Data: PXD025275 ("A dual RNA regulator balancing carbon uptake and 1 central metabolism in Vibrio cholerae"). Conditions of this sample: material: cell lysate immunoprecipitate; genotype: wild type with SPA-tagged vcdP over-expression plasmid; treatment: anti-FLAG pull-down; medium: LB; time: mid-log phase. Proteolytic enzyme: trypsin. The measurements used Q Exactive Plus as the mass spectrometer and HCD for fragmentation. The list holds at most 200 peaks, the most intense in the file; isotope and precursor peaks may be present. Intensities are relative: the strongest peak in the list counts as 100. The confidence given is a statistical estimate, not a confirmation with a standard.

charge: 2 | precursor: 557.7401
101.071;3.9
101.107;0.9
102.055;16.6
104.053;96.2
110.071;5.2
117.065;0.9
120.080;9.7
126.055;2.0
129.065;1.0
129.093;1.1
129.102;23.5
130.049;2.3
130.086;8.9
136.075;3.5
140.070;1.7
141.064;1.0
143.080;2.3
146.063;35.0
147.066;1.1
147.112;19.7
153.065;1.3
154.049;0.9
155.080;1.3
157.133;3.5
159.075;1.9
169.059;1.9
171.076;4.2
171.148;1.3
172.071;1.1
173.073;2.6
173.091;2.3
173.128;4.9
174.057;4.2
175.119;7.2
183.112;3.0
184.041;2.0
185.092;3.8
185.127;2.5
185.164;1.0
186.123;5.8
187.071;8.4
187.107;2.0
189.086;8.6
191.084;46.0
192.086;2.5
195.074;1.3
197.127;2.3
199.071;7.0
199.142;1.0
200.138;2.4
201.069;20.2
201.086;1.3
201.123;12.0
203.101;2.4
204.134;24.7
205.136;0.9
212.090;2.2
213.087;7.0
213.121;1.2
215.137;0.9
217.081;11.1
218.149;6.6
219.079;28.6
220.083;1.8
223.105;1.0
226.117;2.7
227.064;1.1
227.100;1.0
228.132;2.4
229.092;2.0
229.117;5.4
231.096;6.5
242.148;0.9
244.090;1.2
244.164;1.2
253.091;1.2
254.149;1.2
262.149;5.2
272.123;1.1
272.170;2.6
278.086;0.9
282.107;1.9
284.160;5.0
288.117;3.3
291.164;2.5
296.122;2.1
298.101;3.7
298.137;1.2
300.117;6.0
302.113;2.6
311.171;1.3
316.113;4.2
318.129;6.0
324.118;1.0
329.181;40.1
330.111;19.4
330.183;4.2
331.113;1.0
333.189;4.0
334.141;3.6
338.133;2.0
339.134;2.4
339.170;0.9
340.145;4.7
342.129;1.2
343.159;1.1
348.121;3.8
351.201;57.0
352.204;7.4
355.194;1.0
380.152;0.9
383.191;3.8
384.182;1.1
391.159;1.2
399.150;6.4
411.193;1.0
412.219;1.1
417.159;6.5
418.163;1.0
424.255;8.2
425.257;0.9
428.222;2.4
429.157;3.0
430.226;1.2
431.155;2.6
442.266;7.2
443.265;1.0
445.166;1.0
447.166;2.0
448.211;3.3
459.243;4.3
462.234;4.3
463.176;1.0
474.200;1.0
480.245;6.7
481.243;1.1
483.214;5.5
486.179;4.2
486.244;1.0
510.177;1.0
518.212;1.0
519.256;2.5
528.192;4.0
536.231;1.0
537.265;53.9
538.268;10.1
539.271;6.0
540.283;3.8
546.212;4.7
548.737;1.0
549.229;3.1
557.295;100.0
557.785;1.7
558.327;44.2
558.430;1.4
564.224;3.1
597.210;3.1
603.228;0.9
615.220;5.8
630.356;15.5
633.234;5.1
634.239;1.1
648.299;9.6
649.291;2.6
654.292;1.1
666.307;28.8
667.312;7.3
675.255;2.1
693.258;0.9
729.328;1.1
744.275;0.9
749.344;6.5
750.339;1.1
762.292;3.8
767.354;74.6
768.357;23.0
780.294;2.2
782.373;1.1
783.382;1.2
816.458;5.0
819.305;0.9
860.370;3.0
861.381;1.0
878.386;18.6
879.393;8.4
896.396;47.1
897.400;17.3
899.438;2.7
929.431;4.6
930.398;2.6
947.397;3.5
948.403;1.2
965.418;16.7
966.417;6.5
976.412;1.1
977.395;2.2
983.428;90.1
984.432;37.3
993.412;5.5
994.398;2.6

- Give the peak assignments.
  147.11 = y1, 204.13 = y2, 351.20 = y3, 480.25 = y4, 537.27 = y5, 666.31 = y6, 767.35 = y7, 384.18 = y7++, 896.40 = y8, 983.43 = y9, 219.08 = b2, 348.12 = b3, 129.10 = y1-H2O, 130.09 = y1-NH3, 186.12 = y2-H2O, 187.11 = y2-NH3, 333.19 = y3-H2O, 462.23 = y4-H2O, 519.26 = y5-H2O, 648.30 = y6-H2O, 749.34 = y7-H2O, 878.39 = y8-H2O, 965.42 = y9-H2O, 483.21 = y9-H2O++, 201.07 = b2-H2O, 330.11 = b3-H2O, 431.16 = b4-H2O, 191.08 = a2, 548.74 = precursor-H2O++, 549.23 = precursor-NH3++, 159.08 = EG-CO internal, 169.06 = EG-H2O internal, 187.07 = EG internal, 189.09 = SE-CO internal, 199.07 = SE-H2O internal, 203.10 = ET-CO internal, 213.09 = ET-H2O internal, 217.08 = SE internal, 231.10 = ET internal, 288.12 = TEG internal, 298.10 = EGE-H2O internal, 300.12 = SET-H2O internal, 316.11 = EGE internal, 318.13 = SET internal, 334.14 = GEF internal, 391.16 = GEFG internal, 417.16 = ETEG internal, 101.11 = imm. K, 102.06 = imm. E, 104.05 = imm. M, 120.08 = imm. F, 192.09 = a2 13C, 205.14 = y2 13C, 220.08 = b2 13C, 331.11 = b3-H2O 13C, 352.20 = y3 13C, 418.16 = ETEG internal 13C, 538.27 = y5 13C, 539.27 = y5 13C2, 667.31 = y6 13C, 768.36 = y7 13C, 879.39 = y8-H2O 13C, 897.40 = y8 13C, 966.42 = y9-H2O 13C, 984.43 = y9 13C

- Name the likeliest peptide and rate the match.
  MSETEGEFGK [99%]